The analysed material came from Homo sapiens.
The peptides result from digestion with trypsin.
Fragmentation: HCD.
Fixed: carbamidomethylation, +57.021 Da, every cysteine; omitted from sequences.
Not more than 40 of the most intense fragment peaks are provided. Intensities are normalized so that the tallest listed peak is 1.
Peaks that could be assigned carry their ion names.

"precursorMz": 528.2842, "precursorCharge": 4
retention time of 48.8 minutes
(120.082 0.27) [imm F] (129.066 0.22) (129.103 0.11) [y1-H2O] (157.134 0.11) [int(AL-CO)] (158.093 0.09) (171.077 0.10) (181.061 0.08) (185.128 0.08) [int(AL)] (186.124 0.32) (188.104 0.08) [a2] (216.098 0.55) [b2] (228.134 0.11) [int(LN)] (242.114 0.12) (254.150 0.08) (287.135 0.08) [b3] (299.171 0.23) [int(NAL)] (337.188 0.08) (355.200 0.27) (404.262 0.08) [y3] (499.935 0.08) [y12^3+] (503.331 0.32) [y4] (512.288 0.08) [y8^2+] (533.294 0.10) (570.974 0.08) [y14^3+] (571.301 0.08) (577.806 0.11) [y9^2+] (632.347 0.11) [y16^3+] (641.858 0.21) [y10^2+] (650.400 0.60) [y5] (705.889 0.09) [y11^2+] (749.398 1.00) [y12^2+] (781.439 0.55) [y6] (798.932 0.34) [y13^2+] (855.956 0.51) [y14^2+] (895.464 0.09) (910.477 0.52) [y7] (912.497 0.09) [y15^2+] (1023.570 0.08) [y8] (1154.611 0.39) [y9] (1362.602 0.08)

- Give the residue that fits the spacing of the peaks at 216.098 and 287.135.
  A residue mass of 71.037, that of alanine (A), matches the observed gap of 71.037.

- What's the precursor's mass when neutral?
  Evaluating 4 × (m/z − 1.00728) gives 2109.108 Da.

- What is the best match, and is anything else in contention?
  TNALNVSQKMIEMFVRTK
Posterior probability: 99%

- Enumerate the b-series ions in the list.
  b2 and b3.

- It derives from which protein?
  BRISC and BRCA1-A complex member 1 (BABAM1, Q9NWV8), residues 118 to 135.

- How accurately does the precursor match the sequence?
  By calculation the m/z is 528.2841, which means an error of +0.1 ppm.